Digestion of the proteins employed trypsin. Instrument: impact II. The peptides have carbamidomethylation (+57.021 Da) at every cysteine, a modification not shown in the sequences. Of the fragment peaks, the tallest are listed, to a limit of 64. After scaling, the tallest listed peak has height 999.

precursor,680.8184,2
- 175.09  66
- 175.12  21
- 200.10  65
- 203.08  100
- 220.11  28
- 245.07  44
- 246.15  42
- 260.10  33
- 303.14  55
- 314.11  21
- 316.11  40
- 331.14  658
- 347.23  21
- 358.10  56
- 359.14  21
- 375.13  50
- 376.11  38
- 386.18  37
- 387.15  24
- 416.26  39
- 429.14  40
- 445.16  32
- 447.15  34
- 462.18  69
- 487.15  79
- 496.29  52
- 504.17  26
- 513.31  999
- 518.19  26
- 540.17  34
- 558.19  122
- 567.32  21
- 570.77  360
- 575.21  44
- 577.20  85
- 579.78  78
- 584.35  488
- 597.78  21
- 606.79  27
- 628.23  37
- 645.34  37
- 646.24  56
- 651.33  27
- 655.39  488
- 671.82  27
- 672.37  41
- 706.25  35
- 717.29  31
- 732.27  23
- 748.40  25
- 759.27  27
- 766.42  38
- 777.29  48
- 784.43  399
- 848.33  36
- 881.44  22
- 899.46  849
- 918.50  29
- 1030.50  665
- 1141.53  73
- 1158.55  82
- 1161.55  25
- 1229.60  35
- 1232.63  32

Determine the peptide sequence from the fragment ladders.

The 2+ precursor at m/z 680.8184 corresponds to a neutral mass of 1359.622 Da.

With water plus a proton (19.018) as the starting point, the y ladder from the C-terminus reads:
y2 246.15: +227.13 = a gap, perhaps A + R, or L/I + N, or Q + V
y4 416.26: +170.11 = a gap, perhaps A + V, or G + L/I
y5 513.31: +97.05 = P
y6 584.35: +71.04 = A
y7 655.39: +71.04 = A
y8 784.43: +129.04 = E
y9 899.46: +115.03 = D
y10 1030.50: +131.04 = M
y11 1158.55: +128.05 = Q
y12 1229.60: +71.05 = A
Final y -> MH+: 131.03 = M

The b series goes from the N-terminus, and its starting value is a proton (1.007):
b 331.14: +330.13 = a gap, not read here
b 462.18: +131.04 = M
b 577.20: +115.02 = D
b 706.25: +129.05 = E
b 777.29: +71.04 = A
b 848.33: +71.04 = A

Putting the steps together: MAQMDEAAP<170.11><227.13>. This is not a full sequence.

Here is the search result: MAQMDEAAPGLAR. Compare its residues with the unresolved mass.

- GL: calculated 170.106, observed 170.11
- AR: calculated 227.138, observed 227.13
Its calculated mass is 1359.628 Da, and the precursor gives 1359.622.

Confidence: near certain
Peaks accounted for:
y2	246.15
y4	416.26
y5	513.31
y6	584.35
y7	655.39
y8	784.43
y9	899.46
y10	1030.50
y11	1158.55
y11²⁺	579.78
y12	1229.60
b3	331.14
b4	462.18
b5	577.20
b6	706.25
b7	777.29
b8	848.33
y5-NH3	496.29
y6-NH3	567.32
y8-H2O	766.42
y9-H2O	881.44
y11-NH3	1141.53
y11-H2O²⁺	570.77
y12-NH3²⁺	606.79
b3-NH3	314.11
b7-H2O	759.27
a3	303.14
prec-H2O²⁺	671.82
internal-DE	245.07
internal-MDE-H2O	358.10
internal-QMD	375.13
internal-MDE	376.11
internal-DEAA	387.15
internal-MDEA	447.15
internal-QMDE	504.17
Looks chimeric with: KANEGLTWNSLK, 2+, precursor 680.86. Ions: y3 347.23, y6 748.40, y8 918.50, y11 1232.63